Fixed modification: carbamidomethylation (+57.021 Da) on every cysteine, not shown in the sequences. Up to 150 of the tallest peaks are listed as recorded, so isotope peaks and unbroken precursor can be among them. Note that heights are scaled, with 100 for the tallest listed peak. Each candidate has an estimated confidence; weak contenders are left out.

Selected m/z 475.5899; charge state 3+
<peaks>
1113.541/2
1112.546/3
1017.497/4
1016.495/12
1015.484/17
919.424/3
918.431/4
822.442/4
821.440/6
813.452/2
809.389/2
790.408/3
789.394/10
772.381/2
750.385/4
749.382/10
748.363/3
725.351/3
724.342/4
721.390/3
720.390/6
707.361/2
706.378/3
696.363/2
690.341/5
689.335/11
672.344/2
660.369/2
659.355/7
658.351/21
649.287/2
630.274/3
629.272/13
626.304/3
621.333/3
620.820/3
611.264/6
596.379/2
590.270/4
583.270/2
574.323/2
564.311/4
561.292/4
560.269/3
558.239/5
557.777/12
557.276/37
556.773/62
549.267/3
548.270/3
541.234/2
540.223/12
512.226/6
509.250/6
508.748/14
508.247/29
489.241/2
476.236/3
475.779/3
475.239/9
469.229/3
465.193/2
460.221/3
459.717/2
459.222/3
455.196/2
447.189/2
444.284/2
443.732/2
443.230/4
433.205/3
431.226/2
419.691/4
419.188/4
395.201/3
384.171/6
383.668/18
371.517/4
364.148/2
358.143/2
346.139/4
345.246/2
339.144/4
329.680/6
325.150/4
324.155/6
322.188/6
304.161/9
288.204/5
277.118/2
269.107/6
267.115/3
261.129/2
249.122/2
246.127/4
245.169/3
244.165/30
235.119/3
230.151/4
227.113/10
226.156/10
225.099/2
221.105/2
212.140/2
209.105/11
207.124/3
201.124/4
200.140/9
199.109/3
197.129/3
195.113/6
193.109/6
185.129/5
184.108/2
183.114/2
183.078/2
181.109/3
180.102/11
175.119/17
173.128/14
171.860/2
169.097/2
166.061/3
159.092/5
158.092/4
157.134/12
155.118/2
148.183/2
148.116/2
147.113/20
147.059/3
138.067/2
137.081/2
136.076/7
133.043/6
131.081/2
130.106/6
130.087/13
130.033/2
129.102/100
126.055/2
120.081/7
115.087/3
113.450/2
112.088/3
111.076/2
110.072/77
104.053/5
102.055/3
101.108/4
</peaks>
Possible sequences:
1. IAKPPEMPKEER 0.99
Modifications: none
Monoisotopic mass: 1423.7493 Da
Precursor error: -1.0 ppm
Bond coverage: 10 of 11
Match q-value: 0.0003
Protein: Acyl carrier protein (M513_01133, A0A085NN80)
Neutral mass: 1423.748 Da
Labelled peaks: {"101.108": "imm(K)", "102.055": "imm(E)", "104.053": "imm(M)", "112.088": "imm(R-NH3)", "157.134": "a2", "158.092": "y1-NH3", "175.119": "y1", "185.129": "b2", "197.129": "b4-NH3²⁺", "304.161": "y2", "324.155": "PPE internal", "329.680": "y5²⁺", "358.143": "PEM internal", "371.517": "y9³⁺", "395.201": "y6²⁺", "433.205": "y3", "455.196": "PPEM internal", "459.717": "y7²⁺", "508.247": "y8²⁺", "508.748": "y8²⁺ iso1", "509.250": "y8²⁺ iso2", "548.270": "y9-NH3²⁺", "556.773": "y9²⁺", "557.276": "y9²⁺ iso1", "557.777": "y9²⁺ iso2", "561.292": "y4", "620.820": "y10²⁺", "658.351": "y5", "659.355": "y5 iso1", "772.381": "y6-NH3", "789.394": "y6", "918.431": "y7", "1015.484": "y8", "1016.495": "y8 iso1", "1017.497": "y8 iso2", "1112.546": "y9", "1113.541": "y9 iso1"}

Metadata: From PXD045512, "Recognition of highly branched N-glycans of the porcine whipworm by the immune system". The sample was taken from Trichuris suis. Digested with trypsin. Note that the instrument was Q Exactive.